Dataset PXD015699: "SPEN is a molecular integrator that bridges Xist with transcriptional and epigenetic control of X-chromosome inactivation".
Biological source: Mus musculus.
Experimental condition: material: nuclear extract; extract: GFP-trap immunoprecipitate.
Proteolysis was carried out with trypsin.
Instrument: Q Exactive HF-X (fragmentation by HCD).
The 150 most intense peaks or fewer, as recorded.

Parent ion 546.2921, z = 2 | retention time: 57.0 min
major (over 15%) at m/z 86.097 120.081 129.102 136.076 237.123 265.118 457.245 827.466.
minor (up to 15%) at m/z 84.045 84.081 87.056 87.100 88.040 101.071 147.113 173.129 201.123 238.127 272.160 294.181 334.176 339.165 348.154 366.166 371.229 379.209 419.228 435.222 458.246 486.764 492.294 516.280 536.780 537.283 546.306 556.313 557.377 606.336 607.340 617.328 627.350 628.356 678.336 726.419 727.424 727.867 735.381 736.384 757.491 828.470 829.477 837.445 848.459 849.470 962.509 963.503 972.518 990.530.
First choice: TYTVAVYFK
Confidence: confident, 99%
Molecular formula: C54H78N10O14
Calculated monoisotopic mass: 1090.5699 Da
Precursor error: -0.2 ppm
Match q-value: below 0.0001
Peak assignments: 84.081 [immonium K-NH3] | 120.081 [immonium F] | 129.102 [y1-H2O] | 136.076 [immonium Y] | 147.113 [y1] | 173.129 [internal TV-CO] | 201.123 [internal TV] | 237.123 [a2] | 238.127 [a2 isotope] | 265.118 [b2] | 272.160 [internal TVA] | 294.181 [y2] | 334.176 [internal AVY] | 348.154 [b3-H2O] | 366.166 [b3] | 371.229 [internal TVAV] | 435.222 [internal YTVA] | 457.245 [y3] | 458.246 [y3 isotope] | 486.764 [y8-H2O^2+] | 556.313 [y4] | 617.328 [b6-H2O] | 627.350 [y5] | 628.356 [y5 isotope] | 726.419 [y6] | 727.424 [y6 isotope] | 827.466 [y7] | 828.470 [y7 isotope] | 829.477 [y7 2nd isotope] | 972.518 [y8-H2O] | 990.530 [y8]